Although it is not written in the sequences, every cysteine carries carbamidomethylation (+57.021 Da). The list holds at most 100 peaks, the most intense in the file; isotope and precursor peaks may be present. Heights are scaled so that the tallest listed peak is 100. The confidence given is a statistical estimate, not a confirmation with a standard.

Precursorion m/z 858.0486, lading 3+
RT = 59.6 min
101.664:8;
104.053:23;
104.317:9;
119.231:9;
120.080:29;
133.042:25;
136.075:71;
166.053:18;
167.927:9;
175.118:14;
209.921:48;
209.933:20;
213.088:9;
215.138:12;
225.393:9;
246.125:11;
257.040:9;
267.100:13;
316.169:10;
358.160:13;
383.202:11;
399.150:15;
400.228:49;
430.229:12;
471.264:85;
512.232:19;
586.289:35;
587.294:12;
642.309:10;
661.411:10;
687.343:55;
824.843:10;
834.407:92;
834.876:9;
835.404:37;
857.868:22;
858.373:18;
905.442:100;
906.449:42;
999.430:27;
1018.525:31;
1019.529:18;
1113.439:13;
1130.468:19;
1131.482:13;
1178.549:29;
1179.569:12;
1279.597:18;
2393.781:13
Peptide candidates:
1. IEDANVNDGAMYTCIAFTDAPQR (90%)
Mods: only the fixed ones
Calculated monoisotopic mass: 2571.1370 Da
Intensity explained: 72%
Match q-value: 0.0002
Protein: Fibronectin type III domain-containing protein-like (LOC116286544, A0A6P8GZP3)
Location: 594-616
Observed mass: 2571.124 Da
Order taken from the database: I1-D3, A4-V6, N7-A10, P21-Q22
Fragment assignments: 104.05 [M immonium], 120.08 [F immonium], 133.04 [C(cam) immonium], 136.08 [Y immonium], 175.12 [y1], 215.14 [a2], 358.16 [b3], 383.20 [y3-NH3], 400.23 [y3], 471.26 [y4], 586.29 [y5], 587.29 [y5 isotope], 642.31 [b6], 687.34 [y6], 834.41 [y7], 835.40 [y7 isotope], 905.44 [y8], 906.45 [y8 isotope], 999.43 [b10], 1018.53 [y9], 1019.53 [y9 isotope], 1113.44 [b11-NH3], 1130.47 [b11], 1178.55 [y10], 1279.60 [y11]

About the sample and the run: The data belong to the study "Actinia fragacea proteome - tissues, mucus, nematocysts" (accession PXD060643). The sample derives from Actinia fragacea. Sample conditions: extract: SDT buffer protein extract, trypsin digest. Enzymatic digestion was performed using trypsin. Measured on Q Exactive HF.